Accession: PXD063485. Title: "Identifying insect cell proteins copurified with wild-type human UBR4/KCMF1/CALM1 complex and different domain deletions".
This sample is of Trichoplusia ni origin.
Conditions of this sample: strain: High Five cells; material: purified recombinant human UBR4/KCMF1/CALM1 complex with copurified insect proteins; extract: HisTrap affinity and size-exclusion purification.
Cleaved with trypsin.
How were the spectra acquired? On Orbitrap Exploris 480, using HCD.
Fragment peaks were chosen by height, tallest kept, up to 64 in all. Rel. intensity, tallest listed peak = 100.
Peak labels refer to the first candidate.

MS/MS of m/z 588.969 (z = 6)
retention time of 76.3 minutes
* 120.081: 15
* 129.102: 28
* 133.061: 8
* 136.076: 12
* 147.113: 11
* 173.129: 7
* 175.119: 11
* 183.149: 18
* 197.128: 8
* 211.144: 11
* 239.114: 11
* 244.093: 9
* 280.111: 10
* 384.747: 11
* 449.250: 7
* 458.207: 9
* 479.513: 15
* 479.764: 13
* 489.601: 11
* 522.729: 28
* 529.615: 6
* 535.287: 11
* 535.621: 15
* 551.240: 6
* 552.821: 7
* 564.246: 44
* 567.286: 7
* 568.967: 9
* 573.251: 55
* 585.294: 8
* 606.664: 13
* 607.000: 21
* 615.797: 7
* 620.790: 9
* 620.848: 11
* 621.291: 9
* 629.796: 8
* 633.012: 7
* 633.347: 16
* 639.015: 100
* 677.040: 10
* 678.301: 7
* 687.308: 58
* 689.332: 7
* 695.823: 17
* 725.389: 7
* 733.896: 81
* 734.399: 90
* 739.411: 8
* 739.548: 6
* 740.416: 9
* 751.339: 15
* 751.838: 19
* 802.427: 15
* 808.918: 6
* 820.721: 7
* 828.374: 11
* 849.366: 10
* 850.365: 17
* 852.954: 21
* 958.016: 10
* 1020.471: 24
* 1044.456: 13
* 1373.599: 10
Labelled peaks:
639.015: y17³⁺
734.399: y13²⁺+i
733.896: y13²⁺
687.308: b12²⁺
573.251: b10²⁺
564.246: b10-H2O²⁺
522.729: b9²⁺
607.000: y16³⁺+i
852.954: y15²⁺
751.838: b13²⁺+i
183.149: LP-CO internal
802.427: y14²⁺
120.081: immonium F
535.621: y14³⁺+i
751.339: b13²⁺
1044.456: b9
606.664: y16³⁺
535.287: y14³⁺
239.114: TH internal
828.374: b7
620.848: y11²⁺
175.119: y1
489.601: y13³⁺
211.144: LP internal
384.747: y7²⁺
1373.599: b12
958.016: y17²⁺
621.291: b11-H2O²⁺+i
620.790: b11-H2O²⁺
568.967: y15³⁺
244.093: NE internal
458.207: b8²⁺
629.796: b11²⁺
585.294: b5
197.128: PV internal
449.250: PLTH internal
725.389: y13-NH3²⁺
678.301: b12-H2O²⁺
567.286: b5-H2O
Peptide candidates:
1) SGRHFNESETLDQLPLTHPEHFSTPVIAGRR, 99%
Elemental formula: C154H238N48O48
Theoretical neutral mass: 3527.7658 Da
Explained intensity: 75%
Protein: AT-rich interactive domain-containing protein 4A isoform X2 (LOC113504862, A0A7E5WQX1)
Species: Trichoplusia ni
Residues the ladder does not order: S1-F5, N6-E7, P19-E20, H21-T24, P25-R30